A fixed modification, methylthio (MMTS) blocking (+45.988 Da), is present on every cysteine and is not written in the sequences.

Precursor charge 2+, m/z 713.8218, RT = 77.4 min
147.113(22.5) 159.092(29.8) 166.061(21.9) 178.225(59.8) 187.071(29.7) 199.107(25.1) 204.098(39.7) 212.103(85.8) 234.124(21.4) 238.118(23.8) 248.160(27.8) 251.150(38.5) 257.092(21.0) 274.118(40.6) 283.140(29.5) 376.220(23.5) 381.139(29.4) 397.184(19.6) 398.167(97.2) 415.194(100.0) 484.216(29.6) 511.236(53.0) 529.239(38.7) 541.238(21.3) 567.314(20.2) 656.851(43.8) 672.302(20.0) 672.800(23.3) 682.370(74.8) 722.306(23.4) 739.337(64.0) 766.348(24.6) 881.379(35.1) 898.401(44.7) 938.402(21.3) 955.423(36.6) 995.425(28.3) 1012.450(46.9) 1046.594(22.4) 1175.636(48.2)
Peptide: WSPTGPGTNNPNAN
Assignment confidence: good, 90%
Other possibilities: n/a
Modifications: none | Monoisotopic mass: 1425.6273 Da | Backbone bonds with an ion: 6 of 13 | Source protein: F-box-like/WD repeat-containing protein TBL1XR1 (Tbl1xr1, Q8BHJ5) | Neutral mass: 1425.629 Da | Termini: one end was not made by the enzyme | Residues whose order the peaks leave open: W1-S2, P3-T4, P6-N9, P11-N12, A13-N14
Assignments: 159.092 W immonium, 187.071 y(2)-NH3, 199.107 internal-PT, 204.098 y(2), 212.103 internal-NP, 274.118 b(2), 283.140 internal-PNA, 397.184 y(4)-H2O, 398.167 y(4)-NH3, 415.194 y(4), 484.216 internal-PGTNN, 529.239 b(5), 766.348 b(8)-H2O, 881.379 b(9)-NH3, 898.401 b(9), 938.402 y(10)-NH3, 955.423 y(10), 995.425 b(10)-NH3, 1012.450 b(10)

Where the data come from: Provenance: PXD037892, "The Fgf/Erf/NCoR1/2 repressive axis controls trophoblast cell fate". Species of origin: Mus musculus. The sample: strain: TSGFP trophoblast stem cell line; material: trophoblast stem cells; genotype: Tbl1x-3xFlag overexpression; treatment: PD0325901; dose: 3 µM; extract: anti-FLAG co-immunoprecipitation of nuclear extract, on-bead digest; method: Orbitrap Fusion Lumos. Proteolytic enzyme: trypsin. Ion dissociation was performed by HCD.